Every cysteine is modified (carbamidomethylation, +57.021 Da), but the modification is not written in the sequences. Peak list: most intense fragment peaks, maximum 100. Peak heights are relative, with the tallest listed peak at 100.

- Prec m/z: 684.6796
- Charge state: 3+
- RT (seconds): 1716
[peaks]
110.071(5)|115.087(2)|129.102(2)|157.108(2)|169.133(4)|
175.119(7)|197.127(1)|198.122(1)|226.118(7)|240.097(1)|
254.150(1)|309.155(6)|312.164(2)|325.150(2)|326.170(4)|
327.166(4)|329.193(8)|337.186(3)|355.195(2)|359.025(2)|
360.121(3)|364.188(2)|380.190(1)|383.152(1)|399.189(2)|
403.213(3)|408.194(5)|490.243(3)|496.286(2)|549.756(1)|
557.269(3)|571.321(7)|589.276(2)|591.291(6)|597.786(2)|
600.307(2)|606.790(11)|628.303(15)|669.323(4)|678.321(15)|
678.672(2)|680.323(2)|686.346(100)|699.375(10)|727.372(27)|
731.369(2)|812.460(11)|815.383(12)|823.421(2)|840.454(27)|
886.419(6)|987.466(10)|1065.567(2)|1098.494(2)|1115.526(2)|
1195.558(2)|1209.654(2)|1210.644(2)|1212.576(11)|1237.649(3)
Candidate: REEAAAVLPQTAHSTSPMR
Match confidence: confident
Molecular formula: C85H142N28O29S; Calculated mass: 2051.0218 Da; Mass error: -2.4 ppm; Species: Homo sapiens; Stretches of unproven order: R1-A5, P17-M18
Peaks accounted for:
  110.07 imm. H
  157.11 y1-H2O
  175.12 y1
  198.12 int(PQ-CO)
  226.12 int(PQ)
  309.16 int(PQT-H2O)
  327.17 int(PQT)
  364.19 b7++
  399.19 y7-H2O++
  403.21 y3
  408.19 y7++
  490.24 y4
  549.76 y10-NH3++
  557.27 b5
  591.29 y5
  597.79 y11-H2O++
  600.31 a6
  606.79 y11++
  628.30 b6
  678.32 y6
  678.67 precursor-H2O+++
  699.38 a7
  727.37 b7
  731.37 b14++
  812.46 a8
  815.38 y7
  823.42 b8-NH3
  840.45 b8
  886.42 y8
  987.47 y9
  1065.57 b10
  1098.49 y10-NH3
  1115.53 y10
  1195.56 y11-NH3
  1209.65 a12
  1212.58 y11
  1237.65 b12

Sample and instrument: The sample under study is from Homo sapiens. Fragmentation was done with HCD.